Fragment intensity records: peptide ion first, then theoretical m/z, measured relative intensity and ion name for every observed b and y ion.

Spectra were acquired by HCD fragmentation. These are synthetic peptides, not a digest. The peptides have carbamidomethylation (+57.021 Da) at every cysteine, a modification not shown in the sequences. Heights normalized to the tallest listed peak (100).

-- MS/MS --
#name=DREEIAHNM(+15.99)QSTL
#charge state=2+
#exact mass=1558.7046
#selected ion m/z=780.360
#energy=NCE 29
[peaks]
132.102 [1] y1
233.150 [10] y2
272.135 [6] b2
320.182 [3] y3
401.178 [6] b3
426.204 [10] b7(2+)
448.240 [10] y4
483.225 [39] b8(2+)
530.221 [31] b4
556.743 [52] b9(2+)
595.276 [11] y5
620.772 [100] b10(2+)
643.305 [66] b5
664.288 [74] b11(2+)
709.319 [20] y6
714.342 [79] b6
714.812 [44] b12(2+)
722.846 [34] y12(2+)
846.377 [33] y7
851.401 [83] b7
917.415 [24] y8
965.444 [32] b8
1030.499 [5] y9
1112.479 [10] b9
1159.541 [3] y10
1240.537 [2] b10
1288.584 [2] y11

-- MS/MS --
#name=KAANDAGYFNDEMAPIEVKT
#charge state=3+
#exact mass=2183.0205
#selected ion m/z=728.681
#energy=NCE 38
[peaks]
120.066 [50] y1
200.139 [11] b2
248.160 [86] y2
271.176 [12] b3
286.145 [13] b6(2+)
343.708 [28] y6(2+)
347.229 [27] y3
476.271 [28] y4
500.246 [29] b5
571.283 [20] b6
584.257 [15] b11(2+)
628.305 [56] b7
686.408 [62] y6
757.445 [25] y7
791.368 [100] b8
888.486 [17] y8
938.437 [29] b9
1017.529 [12] y9
1132.555 [9] y10
1167.506 [16] b11
1296.549 [10] b12

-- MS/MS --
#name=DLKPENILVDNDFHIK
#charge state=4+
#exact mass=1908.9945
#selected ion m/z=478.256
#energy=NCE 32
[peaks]
147.113 [61] y1
229.118 [15] b2
260.197 [29] y2
387.201 [5] y6(2+)
397.256 [35] y3
444.714 [8] y7(2+)
494.248 [14] y8(2+)
544.324 [30] y4
583.309 [27] b5
659.351 [13] y5
697.352 [61] b6
773.394 [38] y6
810.436 [28] b7
888.421 [100] y7

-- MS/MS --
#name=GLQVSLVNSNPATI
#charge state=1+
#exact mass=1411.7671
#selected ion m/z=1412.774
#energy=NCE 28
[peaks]
171.113 [5] b2
233.150 [11] y2
299.171 [40] b3
398.240 [35] b4
401.239 [90] y4
485.272 [30] b5
515.282 [14] y5
598.356 [71] b6
697.424 [100] b7
716.357 [27] y7
811.467 [28] b8
815.426 [25] y8
898.499 [51] b9
1012.542 [32] b10
1015.542 [10] y10
1180.632 [10] b12
1281.680 [11] b13

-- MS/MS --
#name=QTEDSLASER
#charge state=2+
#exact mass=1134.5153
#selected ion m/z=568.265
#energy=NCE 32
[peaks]
175.119 [26] y1
230.114 [12] b2
304.162 [9] y2
359.156 [4] b3
391.194 [48] y3
462.231 [100] y4
575.315 [44] y5
662.347 [73] y6
777.374 [60] y7
906.416 [68] y8
1007.464 [21] y9

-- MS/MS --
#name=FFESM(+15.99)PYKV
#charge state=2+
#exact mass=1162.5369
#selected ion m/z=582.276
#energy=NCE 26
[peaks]
118.086 [1] y1
246.181 [16] y2
295.144 [40] b2
409.245 [2] y3
424.187 [9] b3
506.297 [26] y4
508.742 [8] y8(2+)
523.736 [1] b8(2+)
653.333 [5] y5
658.254 [7] b5
740.365 [34] y6
755.307 [2] b6
869.407 [100] y7
918.370 [8] b7
1016.476 [31] y8
1046.465 [1] b8

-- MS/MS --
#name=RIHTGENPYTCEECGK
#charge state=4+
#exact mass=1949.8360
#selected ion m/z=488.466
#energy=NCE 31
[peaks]
147.113 [8] y1
204.129 [8] b3(2+)
204.134 [8] y2
254.653 [1] b4(2+)
270.192 [2] b2
283.164 [2] b5(2+)
347.685 [6] b6(2+)
364.165 [10] y3
390.528 [3] b10(3+)
391.644 [2] y6(2+)
404.707 [100] b7(2+)
407.251 [8] b3
453.233 [15] b8(2+)
493.208 [8] y4
508.299 [1] b4
534.765 [2] b9(2+)
565.320 [1] b5
622.250 [10] y5
694.363 [3] b6
782.281 [14] y6
808.406 [11] b7
883.328 [16] y7

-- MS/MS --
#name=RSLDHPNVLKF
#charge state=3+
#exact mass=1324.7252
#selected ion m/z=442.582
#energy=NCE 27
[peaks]
166.086 [86] y1
294.181 [17] y2
305.159 [21] b5(2+)
310.692 [29] y5(2+)
357.224 [1] b3
359.218 [59] y6(2+)
407.265 [4] y3
410.707 [61] b7(2+)
427.748 [3] y7(2+)
460.241 [100] b8(2+)
472.251 [58] b4
506.334 [7] y4
516.783 [39] b9(2+)
580.830 [18] b10(2+)
609.310 [76] b5
620.377 [14] y5
717.429 [11] y6
919.474 [5] b8
1032.558 [6] b9

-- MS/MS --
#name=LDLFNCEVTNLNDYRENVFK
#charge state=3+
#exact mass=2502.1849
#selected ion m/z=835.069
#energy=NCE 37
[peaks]
147.113 [32] y1
197.128 [3] y3(2+)
229.118 [100] b2
294.181 [43] y2
342.202 [32] b3
393.250 [7] y3
478.253 [4] y7(2+)
507.293 [6] y4
592.788 [4] y9(2+)
603.314 [3] b5
636.335 [2] y5
649.330 [3] y10(2+)
706.352 [6] y11(2+)
756.876 [18] y12(2+)
792.436 [5] y6
806.410 [8] y13(2+)
870.931 [6] y14(2+)
950.947 [5] y15(2+)
955.500 [40] y7
1007.968 [3] y16(2+)
1070.526 [12] y8
1081.502 [4] y17(2+)
1092.503 [3] b9
1184.569 [25] y9
1297.654 [13] y10
1319.630 [2] b11
1411.696 [17] y11
1512.744 [29] y12
1611.812 [7] y13
1740.855 [3] y14